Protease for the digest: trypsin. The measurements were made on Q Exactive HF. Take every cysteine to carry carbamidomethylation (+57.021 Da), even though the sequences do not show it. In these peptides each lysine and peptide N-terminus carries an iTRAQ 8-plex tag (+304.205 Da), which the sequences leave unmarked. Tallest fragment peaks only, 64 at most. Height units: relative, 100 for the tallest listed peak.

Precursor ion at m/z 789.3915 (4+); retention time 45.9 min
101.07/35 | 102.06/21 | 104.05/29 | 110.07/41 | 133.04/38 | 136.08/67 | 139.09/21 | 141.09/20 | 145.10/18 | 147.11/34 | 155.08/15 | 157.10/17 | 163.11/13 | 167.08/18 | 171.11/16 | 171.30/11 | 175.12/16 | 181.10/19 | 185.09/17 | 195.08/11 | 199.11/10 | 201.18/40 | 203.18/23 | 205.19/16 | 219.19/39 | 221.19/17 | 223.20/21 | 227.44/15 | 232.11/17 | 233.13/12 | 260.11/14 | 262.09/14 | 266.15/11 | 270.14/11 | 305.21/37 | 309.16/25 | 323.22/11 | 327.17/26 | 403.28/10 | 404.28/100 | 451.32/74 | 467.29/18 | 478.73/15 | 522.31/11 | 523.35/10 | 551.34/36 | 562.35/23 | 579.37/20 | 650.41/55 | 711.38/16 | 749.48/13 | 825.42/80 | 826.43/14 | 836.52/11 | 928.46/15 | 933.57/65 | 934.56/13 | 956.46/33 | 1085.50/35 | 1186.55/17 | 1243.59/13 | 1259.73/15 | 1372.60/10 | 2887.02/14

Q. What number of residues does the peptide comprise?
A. 22 residues long.

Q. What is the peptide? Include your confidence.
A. VFCNMETGETCVYPTQPSVAQK
Reliability: 99%

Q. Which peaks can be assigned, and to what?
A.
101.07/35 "immonium Q" | 102.06/21 "immonium E" | 104.05/29 "immonium M" | 110.07/41 "unassigned" | 133.04/38 "immonium C(cam)" | 136.08/67 "immonium Y" | 139.09/21 "unassigned" | 141.09/20 "unassigned" | 145.10/18 "unassigned" | 147.11/34 "unassigned" | 155.08/15 "unassigned" | 157.10/17 "internal-PS-CO" | 163.11/13 "unassigned" | 167.08/18 "internal-PS-H2O" | 171.11/16 "internal-VA" | 171.30/11 "unassigned" | 175.12/16 "unassigned" | 181.10/19 "internal-PT-H2O" | 185.09/17 "internal-PS" | 195.08/11 "unassigned" | 199.11/10 "internal-PT" | 201.18/40 "unassigned" | 203.18/23 "unassigned" | 205.19/16 "unassigned" | 219.19/39 "unassigned" | 221.19/17 "unassigned" | 223.20/21 "unassigned" | 227.44/15 "unassigned" | 232.11/17 "internal-CV-CO" | 233.13/12 "unassigned" | 260.11/14 "internal-CV" | 262.09/14 "internal-TC" | 266.15/11 "unassigned" | 270.14/11 "unassigned" | 305.21/37 "whole tag" | 309.16/25 "internal-PTQ-H2O" | 323.22/11 "unassigned" | 327.17/26 "internal-PTQ" | 403.28/10 "unassigned" | 404.28/100 "b1" | 451.32/74 "y1" | 467.29/18 "y6²⁺" | 478.73/15 "unassigned" | 522.31/11 "y7-H2O²⁺" | 523.35/10 "a2" | 551.34/36 "b2" | 562.35/23 "y2-NH3" | 579.37/20 "y2" | 650.41/55 "y3" | 711.38/16 "b3" | 749.48/13 "y4" | 825.42/80 "b4" | 826.43/14 "unassigned" | 836.52/11 "y5" | 928.46/15 "a5" | 933.57/65 "y6" | 934.56/13 "unassigned" | 956.46/33 "b5" | 1085.50/35 "b6" | 1186.55/17 "b7" | 1243.59/13 "b8" | 1259.73/15 "y9" | 1372.60/10 "b9" | 2887.02/14 "unassigned"

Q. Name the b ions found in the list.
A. b1, b2, b3, b4, b5, b6, b7, b8 and b9.

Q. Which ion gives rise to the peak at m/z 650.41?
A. The ion observed at m/z 650.41 is y3. It represents the last 3 residues (AQK), charge 1+.